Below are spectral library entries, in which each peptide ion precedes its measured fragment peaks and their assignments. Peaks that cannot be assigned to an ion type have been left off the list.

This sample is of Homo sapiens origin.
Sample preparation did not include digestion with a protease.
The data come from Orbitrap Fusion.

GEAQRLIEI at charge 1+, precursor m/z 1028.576
187.072 110 b_2
200.103 101 int. AQ
386.167 74 b_4
514.274 70 a_5
525.244 161 b_5-NH3
542.268 409 b_5
626.389 76 y_5-NH3
627.360 220 a_6
638.328 462 b_6-NH3
643.419 62 y_5
655.352 44 b_6
740.443 132 a_7
751.413 218 b_7-NH3
768.435 71 b_7
842.509 999 y_7
869.485 207 a_8
880.451 99 b_8-NH3
897.477 595 b_8
1010.560 67 precursor-H2O
1011.542 81 precursor-NH3
Certainty: very strong

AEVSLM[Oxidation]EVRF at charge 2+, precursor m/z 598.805
102.055 96 Imm-E
173.092 397 a_2
201.087 647 b_2
300.156 47 b_3
322.188 113 y_2
405.714 34 y_6^2
421.256 176 y_3
550.300 182 y_4
633.337 235 y_5-CH4SO
697.335 338 y_5
746.420 271 y_6-CH4SO
810.420 198 y_6
833.453 999 y_7-CH4SO
879.442 36 y_7-H2O
897.450 622 y_7
932.523 479 y_8-CH4SO
996.519 248 y_8
Certainty: very strong